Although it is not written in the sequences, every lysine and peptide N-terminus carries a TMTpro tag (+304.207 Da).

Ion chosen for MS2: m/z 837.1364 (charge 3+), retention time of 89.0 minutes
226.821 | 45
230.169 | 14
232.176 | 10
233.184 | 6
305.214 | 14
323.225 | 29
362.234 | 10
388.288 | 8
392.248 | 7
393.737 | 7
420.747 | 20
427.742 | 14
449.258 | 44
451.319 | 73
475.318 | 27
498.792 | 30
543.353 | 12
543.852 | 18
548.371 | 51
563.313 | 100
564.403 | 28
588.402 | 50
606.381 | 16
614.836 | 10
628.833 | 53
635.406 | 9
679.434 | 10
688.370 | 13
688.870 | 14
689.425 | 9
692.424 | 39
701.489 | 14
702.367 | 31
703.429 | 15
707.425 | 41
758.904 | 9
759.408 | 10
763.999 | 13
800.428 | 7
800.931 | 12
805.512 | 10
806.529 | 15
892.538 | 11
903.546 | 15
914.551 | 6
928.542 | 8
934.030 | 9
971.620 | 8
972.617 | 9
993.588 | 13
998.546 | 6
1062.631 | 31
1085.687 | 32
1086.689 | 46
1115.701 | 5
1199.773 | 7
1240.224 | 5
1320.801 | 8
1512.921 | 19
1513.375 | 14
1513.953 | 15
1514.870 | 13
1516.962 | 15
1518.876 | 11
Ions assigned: cleaved tag (305.214), b5(2+) (420.747), b6(2+) (449.258), y1 (451.319), b2 (475.318), b7(2+) (498.792), y2 (548.371), b8(2+) (563.313), b3 (588.402), b9(2+) (628.833), y3 (635.406), y4 (692.424), b10(2+) (702.367), b4 (703.429), b11(2+) (758.904), b11(2+) 13C (759.408), b12-H2O(2+) (800.428), b12-H2O(2+) 13C (800.931), y5 (805.512), y6 (892.538), y7 (993.588)
Possible sequences: {"VALDHGVEMFITSLGSPK": "99%"}
Modifications: only the fixed ones
Precursor mass error: -1.3 ppm
Intensity explained: 49%
Bond coverage: 16 of 17
Protein: 2-nitropropane dioxygenase (Bd2156, Q6ML62)
Species: Bdellovibrio bacteriovorus
Residues whose order the peaks leave open: V1-A2

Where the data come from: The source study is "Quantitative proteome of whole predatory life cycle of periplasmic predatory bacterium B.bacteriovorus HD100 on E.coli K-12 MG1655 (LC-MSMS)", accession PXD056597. The sample was sourced from Bdellovibrio bacteriovorus HD100. Experimental condition: strain: HD100 and K-12 MG1655; material: cell pellet; genotype: wild type; medium: Ca/HEPES buffer. Enzymatic digestion was performed using trypsin. These spectra were measured on Orbitrap Fusion Lumos.